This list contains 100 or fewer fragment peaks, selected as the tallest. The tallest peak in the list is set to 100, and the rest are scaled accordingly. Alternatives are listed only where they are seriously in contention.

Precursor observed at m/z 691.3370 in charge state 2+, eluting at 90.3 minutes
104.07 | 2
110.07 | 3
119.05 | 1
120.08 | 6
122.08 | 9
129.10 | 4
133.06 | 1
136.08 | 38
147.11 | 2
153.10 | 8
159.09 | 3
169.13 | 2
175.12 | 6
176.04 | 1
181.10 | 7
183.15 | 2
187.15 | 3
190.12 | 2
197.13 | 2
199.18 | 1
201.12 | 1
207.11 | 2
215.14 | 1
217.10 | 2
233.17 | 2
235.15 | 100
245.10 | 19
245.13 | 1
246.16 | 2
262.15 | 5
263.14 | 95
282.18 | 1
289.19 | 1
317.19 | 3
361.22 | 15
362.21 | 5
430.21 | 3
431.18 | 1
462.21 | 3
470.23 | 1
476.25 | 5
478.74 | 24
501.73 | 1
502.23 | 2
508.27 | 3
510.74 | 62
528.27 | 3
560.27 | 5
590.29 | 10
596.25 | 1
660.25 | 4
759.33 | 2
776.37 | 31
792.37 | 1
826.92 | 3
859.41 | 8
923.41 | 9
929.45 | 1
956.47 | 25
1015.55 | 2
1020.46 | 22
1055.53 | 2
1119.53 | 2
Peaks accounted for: [(175.12, "y_1"), (262.15, "y_2"), (361.22, "y_3"), (476.25, "y_4"), (590.29, "y_5"), (776.37, "y_6"), (923.41, "y_7"), (462.21, "y_7++"), (1020.46, "y_8"), (510.74, "y_8++"), (1119.53, "y_9"), (560.27, "y_9++"), (263.14, "b_2"), (362.21, "b_3"), (245.13, "y_2-NH3"), (859.41, "y_7-CH4SO"), (430.21, "y_7-CH4SO++"), (956.47, "y_8-CH4SO"), (478.74, "y_8-CH4SO++"), (501.73, "y_8-H2O++"), (502.23, "y_8-NH3++"), (1055.53, "y_9-CH4SO"), (528.27, "y_9-CH4SO++"), (235.15, "a_2"), (169.13, "VP-CO internal"), (197.13, "VP internal"), (217.10, "PM[Oxidation]-CO internal"), (245.10, "PM[Oxidation] internal"), (431.18, "PM[Oxidation]W internal"), (660.25, "PM[Oxidation]WND internal"), (136.08, "immonium Y"), (159.09, "immonium W")]
Call: YVVPM[Oxidation]WNDVSR - secure
Formula: C62H92N16O18S; Theoretical neutral mass: 1380.6496 Da; Share of listed intensity explained: 87%; Bonds covered: 9 of 10; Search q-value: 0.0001; Precursor neutral mass: 1380.659 Da

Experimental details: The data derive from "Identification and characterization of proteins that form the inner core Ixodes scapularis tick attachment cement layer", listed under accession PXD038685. Species in the dataset: Ixodes scapularis and Oryctolagus cuniculus. Sample conditions: extract: urea protein extract, trypsin digest. Digestion: trypsin. The measurements were made on Q Exactive HF.